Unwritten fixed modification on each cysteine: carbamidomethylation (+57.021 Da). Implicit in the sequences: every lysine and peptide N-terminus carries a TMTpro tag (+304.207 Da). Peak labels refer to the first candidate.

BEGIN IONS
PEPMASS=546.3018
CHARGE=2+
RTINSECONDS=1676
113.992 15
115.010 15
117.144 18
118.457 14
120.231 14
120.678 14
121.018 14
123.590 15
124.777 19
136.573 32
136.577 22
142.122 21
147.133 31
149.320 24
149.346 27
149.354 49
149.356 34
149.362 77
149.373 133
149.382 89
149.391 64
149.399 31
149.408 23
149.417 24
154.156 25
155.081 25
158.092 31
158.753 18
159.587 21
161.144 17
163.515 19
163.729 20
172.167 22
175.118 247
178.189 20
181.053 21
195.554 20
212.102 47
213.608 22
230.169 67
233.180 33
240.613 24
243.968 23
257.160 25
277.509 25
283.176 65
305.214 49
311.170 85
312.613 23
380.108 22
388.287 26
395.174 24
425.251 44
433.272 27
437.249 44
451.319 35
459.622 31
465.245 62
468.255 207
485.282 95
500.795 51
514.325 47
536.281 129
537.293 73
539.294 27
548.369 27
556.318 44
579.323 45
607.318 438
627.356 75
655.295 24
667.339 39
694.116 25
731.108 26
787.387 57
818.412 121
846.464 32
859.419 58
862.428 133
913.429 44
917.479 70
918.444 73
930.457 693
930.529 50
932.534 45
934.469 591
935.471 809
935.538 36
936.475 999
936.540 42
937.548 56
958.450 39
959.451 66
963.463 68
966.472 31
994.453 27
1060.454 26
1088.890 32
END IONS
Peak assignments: y1 = 175.118, y5 = 485.282, y6 = 556.318, y7 = 627.356, b1 = 465.245, b2 = 536.281, b3 = 607.318, b6 = 818.412, b7 = 917.479, y1-NH3 = 158.092, y2-NH3 = 257.160, y5-NH3 = 468.255, y6-NH3 = 539.294, a1 = 437.249, a3 = 579.323, parent-H2O(2+) = 537.293, int(PGG) = 212.102, int(PGGV) = 311.170, whole tag = 305.214
Peptide: CAAPGGVR
Probability correct: 0.95
Modified residues: only the fixed ones
Theoretical neutral mass: 1090.5878 Da
Precursor error: +1.1 ppm
Backbone bonds with an ion: 5 of 7
Protein: 182 kDa tankyrase-1-binding protein (TNKS1BP1, Q9C0C2)
Location: 136-143
Order taken from the database: P4-G6

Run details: Organism(s): Homo sapiens. The sample: strain: GSC456; material: glioblastoma stem cells; health: glioblastoma; fraction: 04. enzyme=trypsin. Acquisition details: instrument Orbitrap Fusion Lumos, fragmentation HCD.